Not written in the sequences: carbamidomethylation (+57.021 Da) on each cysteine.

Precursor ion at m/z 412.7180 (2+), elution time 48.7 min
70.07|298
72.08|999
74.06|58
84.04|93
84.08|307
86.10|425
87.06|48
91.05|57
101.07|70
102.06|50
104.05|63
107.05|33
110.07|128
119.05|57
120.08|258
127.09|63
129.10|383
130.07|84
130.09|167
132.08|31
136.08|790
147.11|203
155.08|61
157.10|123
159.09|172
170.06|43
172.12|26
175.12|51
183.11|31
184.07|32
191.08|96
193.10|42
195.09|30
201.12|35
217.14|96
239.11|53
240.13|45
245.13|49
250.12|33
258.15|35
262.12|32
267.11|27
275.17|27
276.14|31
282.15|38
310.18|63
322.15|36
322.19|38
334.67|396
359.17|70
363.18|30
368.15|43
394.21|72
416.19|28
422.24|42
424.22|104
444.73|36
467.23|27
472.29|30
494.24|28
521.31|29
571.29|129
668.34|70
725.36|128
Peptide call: VGPFNYK
P(correct): 99%
Other contenders: n/a
Chemical formula: C40H57N9O10; Share of listed intensity explained: 67%; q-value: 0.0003; Measured neutral mass: 823.421 Da; Order not fixed by the main ion series: none
Identified fragments:
147.11 → y1
310.18 → y2
424.22 → y3
571.29 → y4
668.34 → y5
334.67 → y5^2
725.36 → y6
363.18 → y6^2
157.10 → b2
130.09 → y1-NH3
129.10 → a2
127.09 → int GP-CO
155.08 → int GP
217.14 → int PF-CO
245.13 → int PF
262.12 → int FN
359.17 → int PFN
416.19 → int GPFN
70.07 → imm. P
72.08 → imm. V
84.08 → imm. K-NH3
87.06 → imm. N
120.08 → imm. F
136.08 → imm. Y

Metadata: organism=Segatella baroniae B14. The sample: strain: B14; material: cells; medium: M2-B. The proteins had been digested by trypsin. Instrument: Q Exactive HF; fragmentation: HCD.